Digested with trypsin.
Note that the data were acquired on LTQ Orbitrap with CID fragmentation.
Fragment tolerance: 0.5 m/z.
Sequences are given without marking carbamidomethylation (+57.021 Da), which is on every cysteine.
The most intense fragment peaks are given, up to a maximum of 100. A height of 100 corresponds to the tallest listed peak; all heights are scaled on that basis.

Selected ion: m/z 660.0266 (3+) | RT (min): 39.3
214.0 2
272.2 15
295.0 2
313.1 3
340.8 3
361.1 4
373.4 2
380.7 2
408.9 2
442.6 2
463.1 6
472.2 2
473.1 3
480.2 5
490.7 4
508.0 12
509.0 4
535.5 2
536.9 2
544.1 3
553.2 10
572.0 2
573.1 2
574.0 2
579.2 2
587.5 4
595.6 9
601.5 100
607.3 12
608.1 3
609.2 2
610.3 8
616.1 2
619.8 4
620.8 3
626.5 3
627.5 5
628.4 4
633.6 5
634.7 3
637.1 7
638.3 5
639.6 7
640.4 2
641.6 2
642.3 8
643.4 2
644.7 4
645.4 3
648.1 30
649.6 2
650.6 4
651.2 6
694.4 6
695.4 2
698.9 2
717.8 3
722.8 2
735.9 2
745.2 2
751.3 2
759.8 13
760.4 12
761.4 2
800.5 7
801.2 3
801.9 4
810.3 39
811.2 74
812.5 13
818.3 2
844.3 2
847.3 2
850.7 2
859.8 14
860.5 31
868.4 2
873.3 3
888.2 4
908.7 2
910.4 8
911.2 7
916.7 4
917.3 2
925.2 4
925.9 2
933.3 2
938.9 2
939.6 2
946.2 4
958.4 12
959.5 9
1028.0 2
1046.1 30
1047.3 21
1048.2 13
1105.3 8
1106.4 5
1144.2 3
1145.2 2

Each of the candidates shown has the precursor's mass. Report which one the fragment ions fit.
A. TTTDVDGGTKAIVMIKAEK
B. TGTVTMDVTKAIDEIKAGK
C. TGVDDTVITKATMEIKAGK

The peptide is TGTVTMDVTKAIDEIKAGK (B). Matches (b and y ions) = 10 for A, 19 for B and 10 for C.

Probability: 99%
Annotation:
| m/z | ion |
|---|---|
| 810.3 | y15++ |
| 859.8 | y16++ |
| 759.8 | y14++ |
| 760.4 | y7 |
| 607.3 | y17+++ |
| 553.2 | b11++ |
| 610.3 | b12++ |
| 910.4 | y17++ |
| 637.1 | y12++ |
| 694.4 | y13++ |
| 627.5 | y6-H2O |
| 916.7 | b18++ |
| 587.5 | y11++ |
| 645.4 | y6 |
| 761.4 | y7 13C |